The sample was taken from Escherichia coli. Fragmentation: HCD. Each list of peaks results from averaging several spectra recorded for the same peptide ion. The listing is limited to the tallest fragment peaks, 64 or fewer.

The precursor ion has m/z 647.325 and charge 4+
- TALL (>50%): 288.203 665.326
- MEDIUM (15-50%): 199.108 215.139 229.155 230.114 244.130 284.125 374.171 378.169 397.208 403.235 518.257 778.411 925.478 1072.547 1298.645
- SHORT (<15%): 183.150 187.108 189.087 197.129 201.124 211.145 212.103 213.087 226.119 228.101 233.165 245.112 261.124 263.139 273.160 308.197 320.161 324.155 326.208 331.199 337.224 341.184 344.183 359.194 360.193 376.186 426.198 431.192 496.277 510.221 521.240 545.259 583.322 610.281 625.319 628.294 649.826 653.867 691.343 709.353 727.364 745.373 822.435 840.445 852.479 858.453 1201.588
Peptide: STGIADTVLFGPEPEFFLFDDIR (0.99)
PTMs: none
Formula: C121H176N26O37
Share of listed intensity explained: 55%
Cleavages seen: 14 of 22
From protein: Glutamine synthetase (glnA, P0A9C5)
Explained peaks: y2 (288.20), y5 (665.33), y6 (778.41), y10 (1298.65), GPE internal (284.13), y7 (925.48), y4 (518.26), y8 (1072.55), PEF internal (374.17), y3 (403.24), b8-18 (727.36), b8 (745.37), TV internal (201.12), y10^2 (649.83), b3-18 (228.10), b7-18 (628.29), b2 (189.09), a4 (331.20), b9-18 (840.45), FGPE internal (431.19), y9 (1201.59), PEFF internal (521.24), b4 (359.19), b9 (858.45), PEP internal (324.16), b4-18 (341.18), LFD internal (376.19), b6 (545.26)